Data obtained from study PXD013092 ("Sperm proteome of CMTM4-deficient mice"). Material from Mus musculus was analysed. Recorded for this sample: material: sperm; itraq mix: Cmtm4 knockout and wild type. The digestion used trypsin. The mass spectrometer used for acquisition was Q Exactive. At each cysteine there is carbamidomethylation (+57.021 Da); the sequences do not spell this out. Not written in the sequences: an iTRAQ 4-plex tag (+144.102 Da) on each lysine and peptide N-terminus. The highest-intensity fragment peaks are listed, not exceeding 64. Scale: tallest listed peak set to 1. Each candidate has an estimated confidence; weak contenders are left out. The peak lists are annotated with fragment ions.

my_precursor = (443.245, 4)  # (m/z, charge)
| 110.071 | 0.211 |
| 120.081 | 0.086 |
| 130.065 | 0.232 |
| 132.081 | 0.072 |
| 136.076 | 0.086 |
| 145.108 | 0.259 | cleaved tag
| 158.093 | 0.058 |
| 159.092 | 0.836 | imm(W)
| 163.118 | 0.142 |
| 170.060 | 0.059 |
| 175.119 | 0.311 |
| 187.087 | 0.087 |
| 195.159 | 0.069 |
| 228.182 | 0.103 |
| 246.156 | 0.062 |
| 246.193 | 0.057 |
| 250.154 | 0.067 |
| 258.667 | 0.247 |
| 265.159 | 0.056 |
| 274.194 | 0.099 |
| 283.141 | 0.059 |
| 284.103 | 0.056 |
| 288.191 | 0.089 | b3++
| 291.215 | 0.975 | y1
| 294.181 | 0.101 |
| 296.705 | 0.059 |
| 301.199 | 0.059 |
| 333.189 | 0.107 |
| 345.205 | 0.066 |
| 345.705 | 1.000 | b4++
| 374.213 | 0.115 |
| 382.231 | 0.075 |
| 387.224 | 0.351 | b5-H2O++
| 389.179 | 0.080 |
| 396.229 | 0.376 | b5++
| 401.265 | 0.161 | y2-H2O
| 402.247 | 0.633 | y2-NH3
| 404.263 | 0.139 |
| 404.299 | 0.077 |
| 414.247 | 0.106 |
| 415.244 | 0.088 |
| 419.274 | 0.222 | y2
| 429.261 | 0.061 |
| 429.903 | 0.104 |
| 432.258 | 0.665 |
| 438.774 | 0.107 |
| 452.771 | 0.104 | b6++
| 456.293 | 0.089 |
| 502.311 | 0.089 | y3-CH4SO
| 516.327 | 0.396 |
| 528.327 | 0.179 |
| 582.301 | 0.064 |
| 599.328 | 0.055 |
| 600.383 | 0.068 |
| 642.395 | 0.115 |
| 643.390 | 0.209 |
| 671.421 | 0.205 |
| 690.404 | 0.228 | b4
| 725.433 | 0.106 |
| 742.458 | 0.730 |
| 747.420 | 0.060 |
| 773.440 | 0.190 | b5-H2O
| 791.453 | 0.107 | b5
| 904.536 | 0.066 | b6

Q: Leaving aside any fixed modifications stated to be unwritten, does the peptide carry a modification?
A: Yes (oxidation on M9).

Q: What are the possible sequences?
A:
  KSADTLWNM(+15.99)QK (0.99)

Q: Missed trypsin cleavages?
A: Missed after K1; count 1.

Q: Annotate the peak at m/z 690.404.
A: The identity of the m/z 690.404 peak is b4: the first 4 residues (KSAD), charge 1+.

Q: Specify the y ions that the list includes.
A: y1 and y2.

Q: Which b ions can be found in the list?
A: b3, b4, b5 and b6.